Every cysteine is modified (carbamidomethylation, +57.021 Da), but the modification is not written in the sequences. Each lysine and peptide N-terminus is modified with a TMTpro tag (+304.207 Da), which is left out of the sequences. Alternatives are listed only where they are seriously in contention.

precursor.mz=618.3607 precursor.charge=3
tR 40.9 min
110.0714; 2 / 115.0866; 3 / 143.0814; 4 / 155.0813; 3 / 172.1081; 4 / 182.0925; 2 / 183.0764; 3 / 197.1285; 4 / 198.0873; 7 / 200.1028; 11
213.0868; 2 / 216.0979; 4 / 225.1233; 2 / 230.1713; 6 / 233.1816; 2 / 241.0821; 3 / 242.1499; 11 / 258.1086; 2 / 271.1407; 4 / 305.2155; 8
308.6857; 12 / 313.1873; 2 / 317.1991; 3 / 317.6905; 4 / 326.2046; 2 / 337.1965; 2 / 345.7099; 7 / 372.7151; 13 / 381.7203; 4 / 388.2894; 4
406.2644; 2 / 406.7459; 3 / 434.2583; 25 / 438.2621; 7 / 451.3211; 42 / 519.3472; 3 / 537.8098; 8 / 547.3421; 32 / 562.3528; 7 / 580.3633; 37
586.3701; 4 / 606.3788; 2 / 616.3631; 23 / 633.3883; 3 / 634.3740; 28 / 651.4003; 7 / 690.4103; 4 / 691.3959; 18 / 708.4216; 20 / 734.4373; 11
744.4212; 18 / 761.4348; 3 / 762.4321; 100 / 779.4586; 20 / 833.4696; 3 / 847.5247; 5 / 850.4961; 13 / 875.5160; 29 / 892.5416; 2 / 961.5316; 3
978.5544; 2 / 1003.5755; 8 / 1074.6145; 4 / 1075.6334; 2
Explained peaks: 451.3211 -> y1 +K, 580.3633 -> y2 +E, 708.4216 -> y3 +Q, 779.4586 -> y4 +A, 850.4961 -> y5 +A, 978.5544 -> y6 +Q, 434.2583 -> b1 +E, 547.3421 -> b2 +L, 634.3740 -> b3 +S, 762.4321 -> b4 +Q, 875.5160 -> b5 +L, 1003.5755 -> b6 +Q, 1074.6145 -> b7 +A, 562.3528 -> y2-H2O, 690.4103 -> y3-H2O, 691.3959 -> y3-NH3, 345.7099 -> y3-H2O++, 381.7203 -> y4-NH3++, 833.4696 -> y5-NH3, 961.5316 -> y6-NH3, 537.8098 -> y7-NH3++, 616.3631 -> b3-H2O, 744.4212 -> b4-H2O, 406.2644 -> a1, 519.3472 -> a2, 606.3788 -> a3, 734.4373 -> a4, 847.5247 -> a5, 115.0866 -> internal AA-CO, 143.0814 -> internal AA, 172.1081 -> internal QA-CO, 198.0873 -> internal SQ-H2O, 200.1028 -> internal QA, 216.0979 -> internal SQ, 242.1499 -> internal QL, 258.1086 -> internal QE, 271.1407 -> internal QAA, 313.1873 -> internal LQA, 305.2155 -> tag ion
Ranked matches: {"ELSQLQAAQEK": "99%"}
Mods: only the fixed ones
Elemental formula: C68[13C]14H139N17[15N]4O26
Monoisotopic mass: 1852.0551 Da
Matched intensity: 84%
Bond coverage: 10 of 10
Observed mass: 1852.060 Da

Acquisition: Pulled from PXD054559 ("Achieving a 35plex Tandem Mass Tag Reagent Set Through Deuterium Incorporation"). Origin (species): Homo sapiens. Experimental condition: material: cells. The digestion used trypsin. Fragmentation by HCD.